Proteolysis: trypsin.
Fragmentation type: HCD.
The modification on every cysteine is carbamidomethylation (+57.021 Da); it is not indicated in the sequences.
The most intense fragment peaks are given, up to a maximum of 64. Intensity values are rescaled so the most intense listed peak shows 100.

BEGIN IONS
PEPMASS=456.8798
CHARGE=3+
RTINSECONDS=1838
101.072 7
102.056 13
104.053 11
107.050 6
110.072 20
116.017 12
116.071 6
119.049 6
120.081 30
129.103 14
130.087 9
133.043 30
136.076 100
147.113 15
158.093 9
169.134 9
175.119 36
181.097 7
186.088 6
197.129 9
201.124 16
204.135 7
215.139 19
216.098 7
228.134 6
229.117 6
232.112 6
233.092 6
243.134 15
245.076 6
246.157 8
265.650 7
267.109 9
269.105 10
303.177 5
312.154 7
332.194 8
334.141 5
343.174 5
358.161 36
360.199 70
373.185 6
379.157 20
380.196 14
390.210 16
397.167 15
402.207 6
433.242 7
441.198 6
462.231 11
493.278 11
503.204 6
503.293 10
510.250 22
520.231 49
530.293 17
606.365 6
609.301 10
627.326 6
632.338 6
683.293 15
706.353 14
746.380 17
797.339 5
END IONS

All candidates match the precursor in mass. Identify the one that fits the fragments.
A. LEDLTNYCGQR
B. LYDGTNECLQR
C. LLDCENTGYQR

A
In terms of matched b and y ions, the counts are 8 for A, 2 for B and 2 for C.

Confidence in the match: secure, 99%
Ion assignments:
  175.119 y1
  303.177 y2
  360.199 y3
  520.231 y4
  683.293 y5
  797.339 y6
  243.134 b2
  358.161 b3
  158.093 y1-17
  343.174 y3-17
  503.204 y4-17
  215.139 a2
  186.088 internal GQ
  201.124 internal DL-28
  216.098 internal TN
  229.117 internal DL
  245.076 internal ED
  101.072 imm Q
  102.056 imm E
  133.043 imm C(cam)
  136.076 imm Y